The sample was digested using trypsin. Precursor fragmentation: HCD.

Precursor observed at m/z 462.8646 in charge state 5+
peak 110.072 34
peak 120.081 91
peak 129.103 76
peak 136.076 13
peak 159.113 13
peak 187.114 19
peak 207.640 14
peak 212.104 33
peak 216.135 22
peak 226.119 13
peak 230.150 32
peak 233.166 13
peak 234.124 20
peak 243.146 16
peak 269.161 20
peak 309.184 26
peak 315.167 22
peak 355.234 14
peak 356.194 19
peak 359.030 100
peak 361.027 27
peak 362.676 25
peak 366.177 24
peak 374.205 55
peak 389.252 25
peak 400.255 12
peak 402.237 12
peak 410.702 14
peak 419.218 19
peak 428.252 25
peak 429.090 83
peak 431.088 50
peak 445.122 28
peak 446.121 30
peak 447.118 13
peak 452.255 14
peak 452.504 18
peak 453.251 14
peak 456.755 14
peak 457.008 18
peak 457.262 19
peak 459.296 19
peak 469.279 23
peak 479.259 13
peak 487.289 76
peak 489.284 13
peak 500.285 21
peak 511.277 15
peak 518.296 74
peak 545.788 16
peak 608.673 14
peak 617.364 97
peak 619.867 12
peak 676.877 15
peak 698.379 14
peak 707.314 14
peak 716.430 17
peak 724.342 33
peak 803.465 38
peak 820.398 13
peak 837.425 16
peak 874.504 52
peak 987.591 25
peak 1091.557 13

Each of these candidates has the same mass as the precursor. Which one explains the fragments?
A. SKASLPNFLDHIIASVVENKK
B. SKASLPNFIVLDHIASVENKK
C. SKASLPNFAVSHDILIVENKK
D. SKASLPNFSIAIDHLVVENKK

Selected: A, SKASLPNFLDHIIASVVENKK. b and y ions with a match: 16 for A, 11 for B, 10 for C and 11 for D.

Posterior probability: 0.99
Peak assignments: 110.072 [H immonium], 120.081 [F immonium], 129.103 [y1-H2O], 212.104 [internal-PN], 216.135 [b2], 243.146 [internal-NK], 269.161 [b3-H2O], 309.184 [y5(2+)], 356.194 [b4-H2O], 366.177 [internal-LDH], 374.205 [b4], 389.252 [y3], 400.255 [internal-KASL], 402.237 [y7(2+)], 459.296 [a5], 469.279 [b5-H2O], 479.259 [internal-LDHI], 487.289 [b5], 489.284 [y13(3+)], 500.285 [y4-H2O], 518.296 [y4], 608.673 [y16(3+)], 617.364 [y5], 676.877 [y12(2+)], 698.379 [b7], 716.430 [y6], 724.342 [internal-PNFLDH], 803.465 [y7], 874.504 [y8], 987.591 [y9]